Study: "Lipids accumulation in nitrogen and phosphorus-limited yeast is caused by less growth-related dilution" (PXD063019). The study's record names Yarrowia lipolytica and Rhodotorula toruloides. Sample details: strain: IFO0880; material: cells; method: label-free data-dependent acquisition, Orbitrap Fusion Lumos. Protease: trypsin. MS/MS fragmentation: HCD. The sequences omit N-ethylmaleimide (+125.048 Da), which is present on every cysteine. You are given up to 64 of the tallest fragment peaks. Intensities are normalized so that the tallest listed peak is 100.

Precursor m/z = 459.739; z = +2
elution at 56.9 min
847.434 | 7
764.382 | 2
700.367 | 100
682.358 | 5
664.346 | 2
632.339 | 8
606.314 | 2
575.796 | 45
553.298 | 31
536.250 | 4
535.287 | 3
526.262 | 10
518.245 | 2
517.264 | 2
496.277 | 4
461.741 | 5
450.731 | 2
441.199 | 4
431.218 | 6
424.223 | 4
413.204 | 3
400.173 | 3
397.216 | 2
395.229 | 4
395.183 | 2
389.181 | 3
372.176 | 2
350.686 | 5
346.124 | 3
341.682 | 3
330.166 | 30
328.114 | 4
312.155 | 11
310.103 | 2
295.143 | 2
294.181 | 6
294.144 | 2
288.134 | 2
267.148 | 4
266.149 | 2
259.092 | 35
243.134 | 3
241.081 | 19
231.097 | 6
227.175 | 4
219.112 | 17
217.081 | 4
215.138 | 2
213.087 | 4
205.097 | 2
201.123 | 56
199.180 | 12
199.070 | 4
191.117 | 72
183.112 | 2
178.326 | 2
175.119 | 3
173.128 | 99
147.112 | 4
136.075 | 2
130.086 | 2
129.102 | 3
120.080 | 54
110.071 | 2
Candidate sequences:
1) AFFGTTFK	very strong, 99%
Mods: none | Elemental formula: C46H63N9O11 | Monoisotopic mass: 917.4647 Da | Intensity explained: 44% | Cleavages seen: 7 of 7 | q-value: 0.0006 | Observed mass: 917.463 Da | Stretches of unproven order: none
Peaks accounted for:
120.080 → immonium F
129.102 → y1-H2O
130.086 → y1-NH3
147.112 → y1
191.117 → a2
205.097 → int FG
219.112 → b2
267.148 → int FF-CO
294.181 → y2
295.143 → int FF
341.682 → y6-H2O++
350.686 → y6++
395.229 → y3
424.223 → y7++
450.731 → precursor-H2O++
496.277 → y4
535.287 → y5-H2O
553.298 → y5
682.358 → y6-H2O
700.367 → y6
847.434 → y7